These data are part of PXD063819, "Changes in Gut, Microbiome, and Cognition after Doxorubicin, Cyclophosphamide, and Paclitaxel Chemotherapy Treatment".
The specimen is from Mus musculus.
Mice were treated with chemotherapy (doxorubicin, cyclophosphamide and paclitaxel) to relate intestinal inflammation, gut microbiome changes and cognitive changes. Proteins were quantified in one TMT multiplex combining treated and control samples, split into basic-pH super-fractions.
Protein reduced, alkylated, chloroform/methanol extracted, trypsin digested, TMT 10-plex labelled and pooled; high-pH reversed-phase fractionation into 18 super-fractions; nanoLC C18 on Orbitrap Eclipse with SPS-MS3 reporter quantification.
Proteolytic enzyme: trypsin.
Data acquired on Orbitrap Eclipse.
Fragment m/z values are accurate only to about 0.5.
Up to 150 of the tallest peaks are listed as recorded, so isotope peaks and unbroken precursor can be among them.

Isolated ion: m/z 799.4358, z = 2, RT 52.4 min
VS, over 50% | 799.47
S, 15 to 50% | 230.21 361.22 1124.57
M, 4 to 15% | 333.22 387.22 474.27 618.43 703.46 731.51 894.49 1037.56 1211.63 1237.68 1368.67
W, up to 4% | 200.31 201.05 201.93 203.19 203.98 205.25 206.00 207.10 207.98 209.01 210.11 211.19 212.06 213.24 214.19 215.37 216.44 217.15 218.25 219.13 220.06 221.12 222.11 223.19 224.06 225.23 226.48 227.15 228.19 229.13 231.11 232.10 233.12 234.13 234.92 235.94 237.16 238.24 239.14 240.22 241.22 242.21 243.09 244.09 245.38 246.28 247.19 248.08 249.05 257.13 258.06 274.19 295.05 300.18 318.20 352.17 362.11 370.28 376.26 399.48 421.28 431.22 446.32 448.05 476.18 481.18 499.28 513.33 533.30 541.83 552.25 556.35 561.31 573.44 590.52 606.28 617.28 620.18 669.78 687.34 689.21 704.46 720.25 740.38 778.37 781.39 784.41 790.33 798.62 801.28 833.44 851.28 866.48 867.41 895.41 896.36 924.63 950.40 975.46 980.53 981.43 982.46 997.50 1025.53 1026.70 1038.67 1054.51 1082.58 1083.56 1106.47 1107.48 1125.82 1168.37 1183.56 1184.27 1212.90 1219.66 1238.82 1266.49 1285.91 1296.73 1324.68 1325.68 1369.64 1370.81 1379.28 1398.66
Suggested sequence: [+229.1629]-MISGLYMGELVR, probability 0.99
Mods: a TMT 6/10/11-plex tag on the N-terminus | Chemical formula: C68[13C]4H121N16[15N]O19S2 | Theoretical neutral mass: 1596.8571 Da | Matched intensity: 48% | Backbone bonds with an ion: 10 of 11 | Species: Mus musculus
Fragment annotation: 274.19 is y2 | 387.22 is y3 | 573.44 is y5 | 867.41 is y7 | 980.53 is y8 | 1037.56 is y9 | 1124.57 is y10 | 1237.68 is y11 | 361.22 is b1 | 474.27 is b2 | 561.31 is b3 | 618.43 is b4 | 731.51 is b5 | 894.49 is b6 | 1025.53 is b7 | 1082.58 is b8 | 1211.63 is b9 | 1324.68 is b10 | 257.13 is y2-NH3 | 370.28 is y3-NH3 | 499.28 is y4-NH3 | 556.35 is y5-NH3 | 687.34 is y6-NH3 | 1106.47 is y10-H2O | 1219.66 is y11-H2O | 333.22 is a1 | 446.32 is a2 | 533.30 is a3 | 703.46 is a5 | 866.48 is a6 | 1183.56 is a9 | 1296.73 is a10 | 790.33 is prec-H2O 2+ | 362.11 is b1 isotope | 895.41 is b6 isotope | 981.43 is y8 isotope | 1026.70 is b7 isotope | 1038.67 is y9 isotope | 1083.56 is b8 isotope | 1107.48 is y10-H2O isotope | 1238.82 is y11 isotope | 1325.68 is b10 isotope